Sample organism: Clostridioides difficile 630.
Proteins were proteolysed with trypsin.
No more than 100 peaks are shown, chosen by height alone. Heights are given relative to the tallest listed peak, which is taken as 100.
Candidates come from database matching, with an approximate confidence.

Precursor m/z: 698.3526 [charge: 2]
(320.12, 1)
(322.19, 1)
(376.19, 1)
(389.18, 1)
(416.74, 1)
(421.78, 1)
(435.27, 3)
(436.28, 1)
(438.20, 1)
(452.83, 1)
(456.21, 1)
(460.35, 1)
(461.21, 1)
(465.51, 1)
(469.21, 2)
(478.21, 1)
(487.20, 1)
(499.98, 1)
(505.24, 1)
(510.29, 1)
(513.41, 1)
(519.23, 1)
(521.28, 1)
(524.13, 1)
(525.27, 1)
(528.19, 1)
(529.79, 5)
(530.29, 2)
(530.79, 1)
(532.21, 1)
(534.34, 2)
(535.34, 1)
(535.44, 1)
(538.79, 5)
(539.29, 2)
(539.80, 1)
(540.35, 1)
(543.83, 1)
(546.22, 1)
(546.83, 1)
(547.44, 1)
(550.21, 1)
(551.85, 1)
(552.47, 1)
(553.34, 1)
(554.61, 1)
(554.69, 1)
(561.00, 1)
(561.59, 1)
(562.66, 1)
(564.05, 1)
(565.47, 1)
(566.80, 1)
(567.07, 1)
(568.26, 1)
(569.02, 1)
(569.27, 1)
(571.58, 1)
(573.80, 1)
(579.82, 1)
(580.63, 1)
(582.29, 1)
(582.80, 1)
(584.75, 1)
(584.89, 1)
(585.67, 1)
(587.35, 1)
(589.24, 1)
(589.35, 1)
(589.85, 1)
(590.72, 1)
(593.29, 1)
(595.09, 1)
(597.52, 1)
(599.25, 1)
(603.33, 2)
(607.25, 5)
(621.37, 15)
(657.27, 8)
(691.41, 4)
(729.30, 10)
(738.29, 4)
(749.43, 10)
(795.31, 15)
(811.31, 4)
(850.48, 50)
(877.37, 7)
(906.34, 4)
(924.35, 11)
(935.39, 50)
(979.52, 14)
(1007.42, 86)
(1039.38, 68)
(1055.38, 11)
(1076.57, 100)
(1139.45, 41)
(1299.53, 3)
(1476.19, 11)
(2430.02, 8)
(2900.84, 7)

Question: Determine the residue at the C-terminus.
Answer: That is arginine (R).

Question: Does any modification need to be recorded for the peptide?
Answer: Modifications to report: none.

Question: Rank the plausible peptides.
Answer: FGDPETQSVLFR
Probability: 99%
Not ruled out: -

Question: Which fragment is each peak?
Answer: b3 320.12; y2 322.19; y7-H2O^2 416.74; y3 435.27; y3 iso1 436.28; internal PETQ 456.21; y9-H2O^2 529.79; y9-H2O^2 iso1 530.29; y9-H2O^2 iso2 530.79; y4 534.34; y4 iso1 535.34; y9^2 538.79; y9^2 iso1 539.29; y9^2 iso2 539.80; b5 546.22; y5 621.37; y6 749.43; y7 850.48; y8 979.52; y9 1076.57

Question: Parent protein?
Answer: Phosphoribosylamine--glycine ligase (purD, Q18CW4), residues 288 to 299.

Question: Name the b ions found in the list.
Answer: b3 and b5.

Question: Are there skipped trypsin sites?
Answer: No.

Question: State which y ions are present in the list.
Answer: y2, y3, y4, y5, y6, y7, y8 and y9.